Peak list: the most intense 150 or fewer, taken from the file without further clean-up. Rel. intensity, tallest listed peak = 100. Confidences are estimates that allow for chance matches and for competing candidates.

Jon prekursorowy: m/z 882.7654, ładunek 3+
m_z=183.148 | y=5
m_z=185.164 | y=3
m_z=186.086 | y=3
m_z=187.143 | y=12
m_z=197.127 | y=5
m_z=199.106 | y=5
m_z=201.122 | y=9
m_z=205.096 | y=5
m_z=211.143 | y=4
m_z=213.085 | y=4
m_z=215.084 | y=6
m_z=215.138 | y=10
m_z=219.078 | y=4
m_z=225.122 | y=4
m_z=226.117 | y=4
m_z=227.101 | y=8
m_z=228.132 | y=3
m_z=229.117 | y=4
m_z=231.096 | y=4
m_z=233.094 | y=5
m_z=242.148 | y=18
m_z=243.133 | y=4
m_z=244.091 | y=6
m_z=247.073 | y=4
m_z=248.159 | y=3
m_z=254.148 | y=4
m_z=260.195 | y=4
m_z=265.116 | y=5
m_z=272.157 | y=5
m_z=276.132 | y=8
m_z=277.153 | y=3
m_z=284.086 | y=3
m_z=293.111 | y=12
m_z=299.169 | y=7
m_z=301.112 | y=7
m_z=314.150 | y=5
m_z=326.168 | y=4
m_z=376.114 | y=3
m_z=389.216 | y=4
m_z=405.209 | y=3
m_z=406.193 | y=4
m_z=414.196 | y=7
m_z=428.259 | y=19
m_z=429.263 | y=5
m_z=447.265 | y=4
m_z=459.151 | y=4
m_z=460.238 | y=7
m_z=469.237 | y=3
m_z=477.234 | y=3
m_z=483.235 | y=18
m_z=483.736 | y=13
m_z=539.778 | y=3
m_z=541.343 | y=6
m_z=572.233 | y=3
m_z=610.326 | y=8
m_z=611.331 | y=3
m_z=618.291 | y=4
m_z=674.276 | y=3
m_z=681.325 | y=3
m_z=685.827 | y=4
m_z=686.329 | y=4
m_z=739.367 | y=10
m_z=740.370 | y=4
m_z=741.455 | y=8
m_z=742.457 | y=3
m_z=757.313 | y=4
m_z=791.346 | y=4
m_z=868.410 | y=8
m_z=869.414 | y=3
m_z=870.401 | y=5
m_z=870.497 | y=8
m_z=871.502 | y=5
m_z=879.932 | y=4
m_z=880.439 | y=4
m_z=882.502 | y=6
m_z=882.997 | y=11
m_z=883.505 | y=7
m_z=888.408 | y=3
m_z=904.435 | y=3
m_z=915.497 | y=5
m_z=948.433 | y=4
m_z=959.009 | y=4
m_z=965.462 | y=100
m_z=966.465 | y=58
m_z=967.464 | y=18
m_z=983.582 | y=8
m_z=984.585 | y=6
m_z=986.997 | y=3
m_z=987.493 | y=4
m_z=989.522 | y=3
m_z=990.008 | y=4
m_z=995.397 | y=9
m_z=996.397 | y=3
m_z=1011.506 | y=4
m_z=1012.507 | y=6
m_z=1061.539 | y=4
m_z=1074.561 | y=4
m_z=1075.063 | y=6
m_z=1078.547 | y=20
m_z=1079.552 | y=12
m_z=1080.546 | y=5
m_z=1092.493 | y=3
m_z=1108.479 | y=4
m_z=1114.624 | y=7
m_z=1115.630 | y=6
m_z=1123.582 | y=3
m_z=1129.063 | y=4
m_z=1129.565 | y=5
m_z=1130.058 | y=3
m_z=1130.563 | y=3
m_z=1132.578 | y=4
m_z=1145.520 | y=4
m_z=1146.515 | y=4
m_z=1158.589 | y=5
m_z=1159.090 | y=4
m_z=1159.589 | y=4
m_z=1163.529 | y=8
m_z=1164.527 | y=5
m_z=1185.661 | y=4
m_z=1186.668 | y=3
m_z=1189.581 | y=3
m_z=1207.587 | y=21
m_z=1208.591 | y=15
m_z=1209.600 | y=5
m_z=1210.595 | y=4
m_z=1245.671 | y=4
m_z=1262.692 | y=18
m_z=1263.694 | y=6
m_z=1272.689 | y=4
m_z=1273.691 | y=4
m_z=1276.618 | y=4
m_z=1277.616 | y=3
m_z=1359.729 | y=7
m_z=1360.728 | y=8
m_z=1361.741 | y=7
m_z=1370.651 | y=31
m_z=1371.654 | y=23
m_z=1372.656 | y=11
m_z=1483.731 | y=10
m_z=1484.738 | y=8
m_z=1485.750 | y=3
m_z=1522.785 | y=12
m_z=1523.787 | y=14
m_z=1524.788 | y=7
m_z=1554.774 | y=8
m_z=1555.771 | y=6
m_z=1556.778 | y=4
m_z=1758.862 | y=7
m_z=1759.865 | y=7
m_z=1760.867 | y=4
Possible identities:
  LGQDMETIGFAIYELPEEYSGKR | 95%
PTMs: none; Theoretical neutral mass: 2645.2683 Da; Precursor mass error: +2.3 ppm; Share of listed intensity explained: 63%; Bonds covered: 14 of 22; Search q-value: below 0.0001; Protein match: Calpain-2 catalytic subunit (LOC115597147, A0A671YMV5); Order taken from the database: L1-Q3, M5-E6, T7-I8, G9-F10, S20-R23
Assignments:
y4: 447.265
y5 +Y: 610.326
y6 +E: 739.367
y7 +E: 868.410
y8 +P: 965.462
y8 2+: 483.235
y9 +L: 1078.547
y9 2+: 539.778
y10 +E: 1207.587
y11 +Y: 1370.651
y11 2+: 685.827
y12 +I: 1483.731
y13 +A: 1554.774
y15 +GF: 1758.862
y15 2+: 879.932
y17 2+ +TI: 986.997
b3 +LGQ: 299.169
b4 +D: 414.196
b6 +ME: 674.276
b8 +TI: 888.408
b10 +GF: 1092.493
b11 +A: 1163.529
b12 +I: 1276.618
y8-NH3: 948.433
y10-H2O: 1189.581
b7-H2O: 757.313
b8-H2O: 870.401
b11-H2O: 1145.520
int(LP-CO): 183.148
int(GQ): 186.086
int(TI-CO): 187.143
int(TI-H2O): 197.127
int(PE-CO): 199.106
int(GF): 205.096
int(LP): 211.143
int(ET-H2O): 213.085
int(TI): 215.138
int(DM-CO): 219.078
int(EL-H2O): 225.122
int(PE): 227.101
int(ET): 231.096
int(EL): 243.133
int(QD): 244.091
int(DM): 247.073
int(TIG-H2O): 254.148
int(YE-CO): 265.116
int(TIG): 272.157
int(GFA): 276.132
int(IY): 277.153
int(YE): 293.111
int(GQD): 301.112
int(DME): 376.114
int(IGFA): 389.216
int(IYE): 406.193
int(AIYE): 477.234
y8 2+ 13C: 483.736
y5 13C: 611.331
y11 2+ 13C: 686.329
y6 13C: 740.370
y7 13C: 869.414
y15 2+ 13C: 880.439
y8 13C: 966.465
y8 13C2: 967.464
y17 2+ 13C: 987.493
y9 13C: 1079.552
y9 13C2: 1080.546
b11-H2O 13C: 1146.515
b11 13C: 1164.527
y10 13C: 1208.591
y10 13C2: 1209.600
y10 13C3: 1210.595
b12 13C: 1277.616
y11 13C: 1371.654
y11 13C2: 1372.656
y12 13C: 1484.738
y12 13C2: 1485.750
y13 13C: 1555.771
y13 13C2: 1556.778
y15 13C: 1759.865
y15 13C2: 1760.867

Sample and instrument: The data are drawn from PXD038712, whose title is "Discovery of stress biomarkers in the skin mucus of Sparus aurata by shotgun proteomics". The biological material was derived from Sparus aurata. Recorded for this sample: material: skin mucus; treatment: hypoxia. Proteins were cut into peptides with trypsin. Data were collected on Q Exactive.